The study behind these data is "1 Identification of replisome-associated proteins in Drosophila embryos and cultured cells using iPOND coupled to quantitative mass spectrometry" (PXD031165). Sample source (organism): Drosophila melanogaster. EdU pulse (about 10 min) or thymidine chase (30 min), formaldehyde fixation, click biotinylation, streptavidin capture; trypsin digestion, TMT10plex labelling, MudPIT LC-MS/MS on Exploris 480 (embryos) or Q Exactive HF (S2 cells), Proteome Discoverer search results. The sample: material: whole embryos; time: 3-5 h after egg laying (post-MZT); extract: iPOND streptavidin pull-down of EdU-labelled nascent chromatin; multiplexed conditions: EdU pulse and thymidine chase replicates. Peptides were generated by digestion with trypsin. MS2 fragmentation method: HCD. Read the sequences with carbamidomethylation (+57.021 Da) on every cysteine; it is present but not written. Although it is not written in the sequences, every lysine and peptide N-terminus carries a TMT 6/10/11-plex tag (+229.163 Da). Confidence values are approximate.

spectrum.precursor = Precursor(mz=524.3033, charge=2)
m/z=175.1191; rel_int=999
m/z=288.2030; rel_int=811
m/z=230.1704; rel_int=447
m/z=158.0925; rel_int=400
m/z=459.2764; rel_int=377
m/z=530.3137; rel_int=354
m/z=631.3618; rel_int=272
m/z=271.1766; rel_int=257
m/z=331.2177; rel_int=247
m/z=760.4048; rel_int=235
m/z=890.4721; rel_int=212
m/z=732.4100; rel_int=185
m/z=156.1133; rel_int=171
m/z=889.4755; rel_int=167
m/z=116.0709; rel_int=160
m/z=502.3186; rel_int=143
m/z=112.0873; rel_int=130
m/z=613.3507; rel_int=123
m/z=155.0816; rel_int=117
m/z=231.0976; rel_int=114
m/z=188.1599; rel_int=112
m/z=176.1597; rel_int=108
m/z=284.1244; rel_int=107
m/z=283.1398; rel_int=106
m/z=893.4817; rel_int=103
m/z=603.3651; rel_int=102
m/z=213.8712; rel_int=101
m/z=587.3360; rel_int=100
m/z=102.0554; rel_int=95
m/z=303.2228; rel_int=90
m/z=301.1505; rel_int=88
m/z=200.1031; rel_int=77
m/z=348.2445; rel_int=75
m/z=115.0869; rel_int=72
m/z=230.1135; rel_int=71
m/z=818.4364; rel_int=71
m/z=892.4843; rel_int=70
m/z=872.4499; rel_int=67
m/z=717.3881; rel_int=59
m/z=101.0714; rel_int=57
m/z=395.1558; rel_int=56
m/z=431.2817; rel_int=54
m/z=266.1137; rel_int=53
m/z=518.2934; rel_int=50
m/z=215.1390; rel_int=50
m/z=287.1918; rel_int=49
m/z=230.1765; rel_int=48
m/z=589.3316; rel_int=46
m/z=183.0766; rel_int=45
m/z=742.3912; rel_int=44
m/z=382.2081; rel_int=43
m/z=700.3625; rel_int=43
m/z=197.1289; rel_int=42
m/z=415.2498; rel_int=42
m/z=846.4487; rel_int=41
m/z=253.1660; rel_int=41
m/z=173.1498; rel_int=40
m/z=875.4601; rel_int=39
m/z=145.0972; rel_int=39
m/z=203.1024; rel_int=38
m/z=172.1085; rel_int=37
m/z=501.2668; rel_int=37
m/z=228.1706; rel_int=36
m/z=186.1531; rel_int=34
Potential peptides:
- TQATELR - high, 99%
Modifications: only the fixed ones; Calculated mass: 1046.5923 Da; Precursor mass error: -0.3 ppm; Bond coverage: 6 of 6; Taxon: Drosophila melanogaster; Neutral mass: 1046.592 Da; Order taken from the database: none
Marked peaks:
m/z=175.1191; rel_int=999; id=y1
m/z=288.2030; rel_int=811; id=y2
m/z=230.1704; rel_int=447; id=whole tag
m/z=158.0925; rel_int=400; id=y1-NH3
m/z=459.2764; rel_int=377; id=b2
m/z=530.3137; rel_int=354; id=b3
m/z=631.3618; rel_int=272; id=b4
m/z=271.1766; rel_int=257; id=y2-NH3
m/z=331.2177; rel_int=247; id=b1
m/z=760.4048; rel_int=235; id=b5
m/z=890.4721; rel_int=212; id=?
m/z=732.4100; rel_int=185; id=a5
m/z=156.1133; rel_int=171; id=?
m/z=889.4755; rel_int=167; id=?
m/z=116.0709; rel_int=160; id=?
m/z=502.3186; rel_int=143; id=a3
m/z=112.0873; rel_int=130; id=imm(R-NH3)
m/z=613.3507; rel_int=123; id=b4-H2O
m/z=155.0816; rel_int=117; id=?
m/z=231.0976; rel_int=114; id=int(TE)
m/z=188.1599; rel_int=112; id=?
m/z=176.1597; rel_int=108; id=?
m/z=284.1244; rel_int=107; id=?
m/z=283.1398; rel_int=106; id=int(QAT-H2O)
m/z=893.4817; rel_int=103; id=?
m/z=603.3651; rel_int=102; id=a4
m/z=213.8712; rel_int=101; id=?
m/z=587.3360; rel_int=100; id=?
m/z=102.0554; rel_int=95; id=imm(E)
m/z=303.2228; rel_int=90; id=a1
m/z=301.1505; rel_int=88; id=int(QAT)
m/z=200.1031; rel_int=77; id=int(QA)
m/z=348.2445; rel_int=75; id=?
m/z=115.0869; rel_int=72; id=?
m/z=230.1135; rel_int=71; id=?
m/z=818.4364; rel_int=71; id=?
m/z=892.4843; rel_int=70; id=?
m/z=872.4499; rel_int=67; id=?
m/z=717.3881; rel_int=59; id=y6
m/z=101.0714; rel_int=57; id=imm(Q)
m/z=395.1558; rel_int=56; id=?
m/z=431.2817; rel_int=54; id=a2
m/z=266.1137; rel_int=53; id=?
m/z=518.2934; rel_int=50; id=y4
m/z=215.1390; rel_int=50; id=?
m/z=287.1918; rel_int=49; id=?
m/z=230.1765; rel_int=48; id=?
m/z=589.3316; rel_int=46; id=y5
m/z=183.0766; rel_int=45; id=?
m/z=742.3912; rel_int=44; id=b5-H2O
m/z=382.2081; rel_int=43; id=?
m/z=700.3625; rel_int=43; id=y6-NH3
m/z=197.1289; rel_int=42; id=?
m/z=415.2498; rel_int=42; id=?
m/z=846.4487; rel_int=41; id=?
m/z=253.1660; rel_int=41; id=?
m/z=173.1498; rel_int=40; id=?
m/z=875.4601; rel_int=39; id=?
m/z=145.0972; rel_int=39; id=?
m/z=203.1024; rel_int=38; id=int(TE-CO)
m/z=172.1085; rel_int=37; id=int(QA-CO)
m/z=501.2668; rel_int=37; id=y4-NH3
m/z=228.1706; rel_int=36; id=?
m/z=186.1531; rel_int=34; id=?